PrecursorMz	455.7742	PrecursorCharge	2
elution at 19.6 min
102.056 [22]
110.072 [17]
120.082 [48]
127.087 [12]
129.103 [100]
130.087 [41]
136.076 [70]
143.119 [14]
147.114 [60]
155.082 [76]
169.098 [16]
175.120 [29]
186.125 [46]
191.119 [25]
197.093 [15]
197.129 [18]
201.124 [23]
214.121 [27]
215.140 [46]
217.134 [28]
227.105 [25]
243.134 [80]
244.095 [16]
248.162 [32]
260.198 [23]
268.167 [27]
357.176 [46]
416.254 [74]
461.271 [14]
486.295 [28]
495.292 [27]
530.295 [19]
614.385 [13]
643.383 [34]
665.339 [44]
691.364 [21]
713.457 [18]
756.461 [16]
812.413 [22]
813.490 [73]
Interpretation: PGIINPATK
Confidence: 99%
Chemical formula: C41H71N11O12
Monoisotopic mass: 909.5284 Da
Bonds covered: 7 of 8
From protein: Succinate--CoA ligase [ADP-forming] subunit alpha, mitochondrial (LSC1, P53598)
Position in protein: 154-162
Species: Saccharomyces cerevisiae
Measured neutral mass: 909.534 Da
Cleavage: one end was not made by the enzyme
Order taken from the database: P6-A7
Ions assigned:
127.087  a2
129.103  y1-H2O
130.087  y1-NH3
147.114  y1
155.082  b2
248.162  y2
268.167  b3
416.254  y4
495.292  b5
530.295  y5
643.383  y6
756.461  y7
813.490  y8

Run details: The sample was prepared from Saccharomyces cerevisiae. Protein cleavage by trypsin. Fragmentation method: HCD.